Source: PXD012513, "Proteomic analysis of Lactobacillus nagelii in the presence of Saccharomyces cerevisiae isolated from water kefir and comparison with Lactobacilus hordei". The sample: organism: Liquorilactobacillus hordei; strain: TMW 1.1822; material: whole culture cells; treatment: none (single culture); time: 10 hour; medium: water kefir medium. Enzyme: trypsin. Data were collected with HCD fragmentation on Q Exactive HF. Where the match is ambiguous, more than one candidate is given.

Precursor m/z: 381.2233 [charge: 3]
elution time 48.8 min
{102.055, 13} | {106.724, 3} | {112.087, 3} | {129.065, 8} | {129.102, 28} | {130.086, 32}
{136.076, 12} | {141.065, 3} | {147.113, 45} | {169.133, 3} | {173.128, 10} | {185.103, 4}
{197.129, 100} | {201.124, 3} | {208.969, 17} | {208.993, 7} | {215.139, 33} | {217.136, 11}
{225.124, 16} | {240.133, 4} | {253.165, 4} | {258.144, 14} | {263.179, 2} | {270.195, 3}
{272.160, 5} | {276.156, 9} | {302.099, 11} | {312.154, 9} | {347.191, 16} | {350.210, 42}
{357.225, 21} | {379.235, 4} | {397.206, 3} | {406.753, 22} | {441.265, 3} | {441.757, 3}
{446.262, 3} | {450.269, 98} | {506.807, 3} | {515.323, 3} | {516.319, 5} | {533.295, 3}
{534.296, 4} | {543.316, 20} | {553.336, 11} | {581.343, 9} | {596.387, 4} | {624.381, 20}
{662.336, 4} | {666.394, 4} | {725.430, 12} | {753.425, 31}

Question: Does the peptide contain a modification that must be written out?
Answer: Nope.

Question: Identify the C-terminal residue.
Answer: The residue is lysine (K).

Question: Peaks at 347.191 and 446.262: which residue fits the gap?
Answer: The two peaks differ by 99.071; this matches valine (V), residue mass 99.068.

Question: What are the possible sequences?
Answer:
1. ELSLRPVAEK (confident)

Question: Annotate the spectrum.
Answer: int PV 197.129 | y_8++ 450.269 | y_1 147.113 | y_6++ 350.210 | a_2 215.139 | y_1-NH3 130.086 | y_1-H2O 129.102 | y_7++ 406.753 | int SLR 357.225 | y_5 543.316 | y_3 347.191 | b_2-H2O 225.124 | y_2-H2O 258.144 | a_1 102.055 | int LS-CO 173.128 | y_2 276.156 | b_3-H2O 312.154 | b_5-H2O 581.343 | y_5++ 272.160 | y_8-NH3++ 441.757 | int LS 201.124 | y_4 446.262 | int PV-CO 169.133 | int PVAE 397.206 | y_8-H2O++ 441.265 | imm R-NH3 112.087 | int LR 270.195 | y_9++ 506.807